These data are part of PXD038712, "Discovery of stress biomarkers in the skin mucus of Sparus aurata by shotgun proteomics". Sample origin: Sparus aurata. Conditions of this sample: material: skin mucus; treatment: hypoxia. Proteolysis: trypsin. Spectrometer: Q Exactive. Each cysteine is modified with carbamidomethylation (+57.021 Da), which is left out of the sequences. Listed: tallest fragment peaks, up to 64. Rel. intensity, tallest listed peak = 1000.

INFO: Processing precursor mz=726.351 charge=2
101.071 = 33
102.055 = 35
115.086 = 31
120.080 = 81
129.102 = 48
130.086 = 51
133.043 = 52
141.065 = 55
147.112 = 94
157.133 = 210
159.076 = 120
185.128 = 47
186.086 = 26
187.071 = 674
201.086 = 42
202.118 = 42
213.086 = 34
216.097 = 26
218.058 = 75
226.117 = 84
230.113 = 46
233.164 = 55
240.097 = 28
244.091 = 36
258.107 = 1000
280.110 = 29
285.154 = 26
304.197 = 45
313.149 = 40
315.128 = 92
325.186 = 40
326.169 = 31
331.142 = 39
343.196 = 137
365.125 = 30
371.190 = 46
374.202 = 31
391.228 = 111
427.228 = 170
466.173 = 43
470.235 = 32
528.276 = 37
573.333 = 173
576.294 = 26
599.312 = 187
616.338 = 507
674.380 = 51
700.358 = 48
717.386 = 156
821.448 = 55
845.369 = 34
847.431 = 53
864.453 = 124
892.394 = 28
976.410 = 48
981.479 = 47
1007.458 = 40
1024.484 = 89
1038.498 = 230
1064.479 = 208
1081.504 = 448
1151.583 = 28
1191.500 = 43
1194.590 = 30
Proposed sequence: GEAIGCFTPQSR[Deamidated]K
How sure: 0.90
Modified residues: citrullination on R12
Formula: C61H98N18O21S
Theoretical neutral mass: 1450.6875 Da
Explained intensity: 78%
Bond coverage: 10 of 12
Protein: Plakophilin 3a (PKP3, A0A671U3G5)
Position in protein: 614-626
Species: Sparus aurata
Measured neutral mass: 1450.687 Da
Order not fixed by the main ion series: G1-E2, P9-Q10
Ion assignments:
  147.112 y1+
  304.197 y2+
  391.228 y3+
  616.338 y5+
  717.386 y6+
  864.453 y7+
  1024.484 y8+
  1081.504 y9+
  1194.590 y10+
  187.071 b2+
  258.107 b3+
  371.190 b4+
  129.102 y1-H2O+
  130.086 y1-NH3+
  374.202 y3-NH3+
  599.312 y5-NH3+
  700.358 y6-NH3+
  847.431 y7-NH3+
  1007.458 y8-NH3+
  1064.479 y9-NH3+
  240.097 b3-H2O+
  159.076 a2+
  230.113 a3+
  343.196 a4+
  157.133 AI-CO internal
  185.128 AI internal
  201.086 EA internal
  216.097 QS internal
  218.058 GC internal
  226.117 PQ internal
  313.149 PQS internal
  331.142 IGC internal
  365.125 GCF internal
  466.173 GCFT internal
  470.235 PQSR[Deamidated] internal
  101.071 immonium Q
  102.055 immonium E
  120.080 immonium F
  133.043 immonium C(cam)